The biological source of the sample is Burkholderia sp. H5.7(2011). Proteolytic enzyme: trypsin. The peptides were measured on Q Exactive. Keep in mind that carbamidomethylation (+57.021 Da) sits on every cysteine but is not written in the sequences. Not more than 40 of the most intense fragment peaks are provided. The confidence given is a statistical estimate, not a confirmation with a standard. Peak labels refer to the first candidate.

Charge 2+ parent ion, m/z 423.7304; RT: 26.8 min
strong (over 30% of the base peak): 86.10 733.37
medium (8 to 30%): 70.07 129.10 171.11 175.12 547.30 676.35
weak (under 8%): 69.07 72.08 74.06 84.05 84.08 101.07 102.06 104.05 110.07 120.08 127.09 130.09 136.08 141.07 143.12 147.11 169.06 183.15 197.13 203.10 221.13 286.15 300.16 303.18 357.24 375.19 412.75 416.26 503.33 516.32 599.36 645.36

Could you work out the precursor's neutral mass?
Applying (m/z − 1.00728) × 2 yields 845.446 Da.

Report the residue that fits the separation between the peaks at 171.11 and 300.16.
Observed difference: 129.05. Matching residue: glutamate (E). Residue mass: 129.04.

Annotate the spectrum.
84.05 is immonium E-H2O | 86.10 is immonium L/I | 101.07 is immonium Q | 102.06 is immonium E | 104.05 is immonium M | 143.12 is a2 | 171.11 is b2 | 175.12 is y1 | 286.15 is y2-NH3 | 300.16 is b3 | 303.18 is y2 | 416.26 is y3 | 547.30 is y4 | 676.35 is y5 | 733.37 is y6

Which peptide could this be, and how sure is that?
IGEMLQR [99%]